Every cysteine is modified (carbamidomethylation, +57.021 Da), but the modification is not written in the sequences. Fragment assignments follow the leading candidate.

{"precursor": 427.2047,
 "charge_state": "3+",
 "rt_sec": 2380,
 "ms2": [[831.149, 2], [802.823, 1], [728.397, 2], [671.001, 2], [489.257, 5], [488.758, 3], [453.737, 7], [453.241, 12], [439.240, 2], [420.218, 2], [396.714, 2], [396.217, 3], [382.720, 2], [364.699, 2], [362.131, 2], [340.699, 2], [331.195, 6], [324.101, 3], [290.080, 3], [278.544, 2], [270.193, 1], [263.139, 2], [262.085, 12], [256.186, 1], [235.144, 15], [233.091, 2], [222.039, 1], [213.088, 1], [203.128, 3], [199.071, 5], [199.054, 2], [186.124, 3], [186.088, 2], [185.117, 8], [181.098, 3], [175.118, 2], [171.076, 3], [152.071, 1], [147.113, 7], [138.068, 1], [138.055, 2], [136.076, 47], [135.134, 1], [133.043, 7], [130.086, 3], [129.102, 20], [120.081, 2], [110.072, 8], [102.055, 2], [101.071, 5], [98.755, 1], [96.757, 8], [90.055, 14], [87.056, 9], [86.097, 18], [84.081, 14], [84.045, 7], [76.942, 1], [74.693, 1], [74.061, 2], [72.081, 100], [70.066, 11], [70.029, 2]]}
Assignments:
147.113 → y1 +K
74.061 → y1(2+)
331.195 → y3 +PS
728.397 → y7
364.699 → y7(2+)
263.139 → b2 +VY
129.102 → y1-H2O
130.086 → y1-NH3
420.218 → y8-H2O(2+)
235.144 → a2
186.124 → internal GK
213.088 → internal PD
262.085 → internal CE-CO
290.080 → internal CE
324.101 → internal YC
70.066 → P immonium
72.081 → V immonium
84.045 → E-H2O immonium
84.081 → K-NH3 immonium
102.055 → E immonium
133.043 → C(cam) immonium
136.076 → Y immonium
Sequences that fit:
1) VYCEPDGKPSK, highly likely
Elemental formula: C55H86N14O19S; Theoretical neutral mass: 1278.5914 Da; Error: +0.6 ppm; Matched intensity: 63%; Bond coverage: 4 of 10; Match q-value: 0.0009; Source protein: Actin-related protein 2/3 complex subunit 3 (TRIADDRAFT_28737, B3S4J4); Stretches of unproven order: V1-Y2, C3-E4, P5-K8, P9-S10

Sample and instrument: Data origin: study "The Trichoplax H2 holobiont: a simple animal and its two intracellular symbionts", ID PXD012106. The sample under study is from Trichoplax sp. H2. The sample: material: whole animals. Protein digestion was performed with trypsin. The spectra come from Q Exactive, and fragmentation was by HCD.